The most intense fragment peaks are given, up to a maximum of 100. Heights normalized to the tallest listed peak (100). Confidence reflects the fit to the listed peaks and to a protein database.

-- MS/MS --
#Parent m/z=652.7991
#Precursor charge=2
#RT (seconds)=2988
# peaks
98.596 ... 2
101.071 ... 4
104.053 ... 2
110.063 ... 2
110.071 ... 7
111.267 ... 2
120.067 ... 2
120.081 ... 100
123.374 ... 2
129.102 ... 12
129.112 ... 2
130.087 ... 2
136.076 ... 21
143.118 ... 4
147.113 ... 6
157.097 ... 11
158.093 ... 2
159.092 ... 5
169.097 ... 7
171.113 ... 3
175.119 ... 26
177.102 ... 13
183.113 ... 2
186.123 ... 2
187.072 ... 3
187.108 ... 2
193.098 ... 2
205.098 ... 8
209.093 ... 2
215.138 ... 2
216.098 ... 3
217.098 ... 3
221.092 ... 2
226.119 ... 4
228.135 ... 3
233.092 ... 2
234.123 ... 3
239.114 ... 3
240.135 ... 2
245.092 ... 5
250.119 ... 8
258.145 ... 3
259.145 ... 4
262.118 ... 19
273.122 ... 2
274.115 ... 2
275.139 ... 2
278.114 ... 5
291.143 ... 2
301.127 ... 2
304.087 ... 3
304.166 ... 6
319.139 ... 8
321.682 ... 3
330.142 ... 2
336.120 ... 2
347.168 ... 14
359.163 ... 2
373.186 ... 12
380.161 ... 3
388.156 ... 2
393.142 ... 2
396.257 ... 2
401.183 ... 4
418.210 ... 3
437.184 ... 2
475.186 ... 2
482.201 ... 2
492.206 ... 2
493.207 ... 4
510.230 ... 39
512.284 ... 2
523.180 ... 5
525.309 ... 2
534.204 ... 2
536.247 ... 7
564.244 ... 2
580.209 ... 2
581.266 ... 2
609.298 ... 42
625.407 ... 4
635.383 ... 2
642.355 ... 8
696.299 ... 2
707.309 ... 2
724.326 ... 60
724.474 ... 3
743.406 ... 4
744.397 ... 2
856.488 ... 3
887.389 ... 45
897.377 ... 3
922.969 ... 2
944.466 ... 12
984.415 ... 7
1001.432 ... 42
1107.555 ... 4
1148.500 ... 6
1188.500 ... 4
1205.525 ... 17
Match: VGFNYDVYGDR (99%)
Modified residues: none
Elemental formula: C59H81N15O19
Theoretical neutral mass: 1303.5833 Da
Cleavages seen: 9 of 10
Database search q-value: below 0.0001
Neutral mass: 1303.584 Da
Stretches of unproven order: G9-D10
Labelled peaks: y1+ = 175.119, y3+ = 347.168, y4+ = 510.230, y5+ = 609.298, y6+ = 724.326, y7+ = 887.389, y8+ = 1001.432, y9+ = 1148.500, y10+ = 1205.525, b2+ = 157.097, b3+ = 304.166, b4+ = 418.210, b5+ = 581.266, b6+ = 696.299, y1-NH3+ = 158.093, y2-NH3+ = 273.122, y3-NH3+ = 330.142, y4-NH3+ = 493.207, y8-NH3+ = 984.415, y10-NH3+ = 1188.500, b4-NH3+ = 401.183, b5-NH3+ = 564.244, a2+ = 129.102, internal-GF-CO = 177.102, internal-YG-CO = 193.098, internal-GF = 205.098, internal-YG = 221.092, internal-FN-CO = 234.123, internal-NY-CO = 250.119, internal-FN = 262.118, internal-NY = 278.114, internal-GFN = 319.139, internal-YGD = 336.120, internal-NYD = 393.142, internal-GFNY = 482.201, internal-NYDV = 492.206, imm F = 120.081, imm R = 129.112, imm Y = 136.076

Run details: Derived from Maribacter sp. MAR_2009_72. Sample conditions: strain: MAR_2009_72 (DSM 29384); material: cells; medium: HaHa_100V with 0.3 g/L casamino acids; treatment: galactose; dose: 2 g/L; time: harvest at OD600 0.25. The digesting enzyme was trypsin. Mass spectrometer: Q Exactive HF. Fragmentation method: HCD.